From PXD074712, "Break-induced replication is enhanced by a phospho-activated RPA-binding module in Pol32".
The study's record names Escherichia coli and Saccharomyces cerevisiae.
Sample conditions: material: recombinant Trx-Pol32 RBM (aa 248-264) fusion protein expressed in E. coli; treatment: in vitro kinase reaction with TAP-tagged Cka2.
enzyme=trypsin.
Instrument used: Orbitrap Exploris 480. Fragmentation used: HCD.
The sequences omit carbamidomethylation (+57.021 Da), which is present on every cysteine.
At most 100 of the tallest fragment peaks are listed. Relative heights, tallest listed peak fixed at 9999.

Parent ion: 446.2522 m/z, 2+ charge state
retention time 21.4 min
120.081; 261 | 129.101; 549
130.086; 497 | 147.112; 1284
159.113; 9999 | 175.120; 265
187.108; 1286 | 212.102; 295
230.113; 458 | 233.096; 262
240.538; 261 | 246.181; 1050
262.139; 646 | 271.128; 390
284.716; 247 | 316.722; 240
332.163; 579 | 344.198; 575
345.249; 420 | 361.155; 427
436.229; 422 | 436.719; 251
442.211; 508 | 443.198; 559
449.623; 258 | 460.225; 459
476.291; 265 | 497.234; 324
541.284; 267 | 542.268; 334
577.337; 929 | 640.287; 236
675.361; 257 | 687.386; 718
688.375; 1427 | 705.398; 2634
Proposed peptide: SVQTMVVK
Assignment confidence: 99%
Modified residues: none
Chemical formula: C38H70N10O12S
Calculated monoisotopic mass: 890.4895 Da
Explained intensity: 81%
From protein: Melibiose permease (melB, P02921)
Protein positions: 370-377
Residues whose order the peaks leave open: S1-V2
Fragment annotation: 147.112 is y1, 246.181 is y2, 345.249 is y3, 476.291 is y4, 577.337 is y5, 705.398 is y6, 187.108 is b2, 129.101 is y1-H2O, 130.086 is y1-NH3, 687.386 is y6-H2O, 688.375 is y6-NH3, 344.198 is y6-H2O^2, 159.113 is a2, 212.102 is int QT-H2O, 230.113 is int QT, 233.096 is int TM, 332.163 is int TMV, 361.155 is int QTM, 460.225 is int VQTM